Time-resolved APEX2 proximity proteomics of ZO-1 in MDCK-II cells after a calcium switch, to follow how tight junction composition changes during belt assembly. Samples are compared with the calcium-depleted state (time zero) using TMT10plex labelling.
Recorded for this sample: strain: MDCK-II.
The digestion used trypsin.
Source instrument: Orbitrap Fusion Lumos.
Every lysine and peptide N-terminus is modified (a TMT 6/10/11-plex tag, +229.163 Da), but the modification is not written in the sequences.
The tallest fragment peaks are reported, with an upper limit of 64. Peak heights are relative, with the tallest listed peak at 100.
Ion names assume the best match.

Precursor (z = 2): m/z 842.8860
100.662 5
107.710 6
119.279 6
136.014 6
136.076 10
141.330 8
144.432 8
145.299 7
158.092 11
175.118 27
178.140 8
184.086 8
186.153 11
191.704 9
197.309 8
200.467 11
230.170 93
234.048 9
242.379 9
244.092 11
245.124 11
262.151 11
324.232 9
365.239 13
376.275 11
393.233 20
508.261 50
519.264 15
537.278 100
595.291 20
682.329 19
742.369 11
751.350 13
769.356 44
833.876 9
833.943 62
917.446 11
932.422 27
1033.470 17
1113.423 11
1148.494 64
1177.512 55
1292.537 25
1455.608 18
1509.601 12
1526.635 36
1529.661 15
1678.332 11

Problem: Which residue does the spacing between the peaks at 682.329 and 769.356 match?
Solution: Taking the difference yields 87.027, in agreement with serine (S), residue mass 87.032.

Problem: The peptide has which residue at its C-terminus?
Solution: Residue: arginine (R).

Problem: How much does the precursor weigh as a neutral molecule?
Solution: 1683.757 Da, where the mass equals 2 times (m/z − 1.00728).

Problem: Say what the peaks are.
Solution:
175.118	y1 +R
262.151	y2 +S
537.278	y4 +QF
1177.512	y10
1292.537	y11 +D
393.233	b1 +Y
508.261	b2 +D
595.291	b3 +S
682.329	b4 +S
769.356	b5 +S
932.422	b6 +Y
1033.470	b7 +T
1148.494	b8 +D
158.092	y1-NH3
245.124	y2-NH3
519.264	y4-H2O
751.350	b5-H2O
365.239	a1
833.876	precursor-H2O++
244.092	int DQ
136.076	immonium Y
230.170	cleaved tag

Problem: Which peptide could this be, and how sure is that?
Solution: YDSSSYTDQFSR
Est. probability: 99%
Lower-ranked matches: none close